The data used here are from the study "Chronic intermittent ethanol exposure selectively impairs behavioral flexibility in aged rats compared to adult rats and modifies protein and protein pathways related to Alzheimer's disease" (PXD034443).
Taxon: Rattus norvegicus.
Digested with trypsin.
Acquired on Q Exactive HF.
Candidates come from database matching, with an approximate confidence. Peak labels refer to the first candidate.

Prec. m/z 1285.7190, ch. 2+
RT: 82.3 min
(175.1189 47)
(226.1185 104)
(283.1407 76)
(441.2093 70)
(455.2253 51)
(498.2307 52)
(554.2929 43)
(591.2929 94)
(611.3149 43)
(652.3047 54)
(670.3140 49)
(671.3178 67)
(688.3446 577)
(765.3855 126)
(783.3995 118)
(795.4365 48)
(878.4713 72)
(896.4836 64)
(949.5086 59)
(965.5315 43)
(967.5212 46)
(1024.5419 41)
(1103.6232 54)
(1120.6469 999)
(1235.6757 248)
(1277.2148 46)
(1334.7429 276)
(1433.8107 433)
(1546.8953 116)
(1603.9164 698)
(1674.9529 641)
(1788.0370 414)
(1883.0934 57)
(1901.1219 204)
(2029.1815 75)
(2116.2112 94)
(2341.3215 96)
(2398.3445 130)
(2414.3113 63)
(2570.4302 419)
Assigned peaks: 175.1189 y1, 591.2929 y5, 688.3446 y6, 1120.6469 y7, 1235.6757 y8, 1334.7429 y9, 1433.8107 y10, 1546.8953 y11, 1603.9164 y12, 1674.9529 y13, 1788.0370 y14, 1901.1219 y15, 2029.1815 y16, 2116.2112 y17, 2341.3215 y19, 2398.3445 y20, 455.2253 b5, 670.3140 b7, 783.3995 b8, 896.4836 b9, 967.5212 b10, 1024.5419 b11, 1883.0934 b16, 671.3178 y6-NH3, 1103.6232 y7-NH3, 652.3047 b7-H2O, 765.3855 b8-H2O, 878.4713 b9-H2O, 949.5086 b10-H2O, 1277.2148 p-NH3^2+, 2570.4302 p, 226.1185 internal-PQ, 283.1407 internal-GPQ, 441.2093 internal-PQSQ, 554.2929 internal-PQSQL
Best hit: TAGPQSQLLAGIVVDK[TMTpro]PPSTMR
ID confidence: 0.99
Modified residues: a TMTpro tag on K16 | Chemical formula: C106[13C]7H193N29[15N]2O34S | Calculated mass: 2569.4222 Da | Precursor mass error: +0.5 ppm | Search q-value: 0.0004 | Protein match: Gamma-adducin (Add3, Q62847) | Residues the ladder does not order: T1-A2, P4-Q5, P18-M21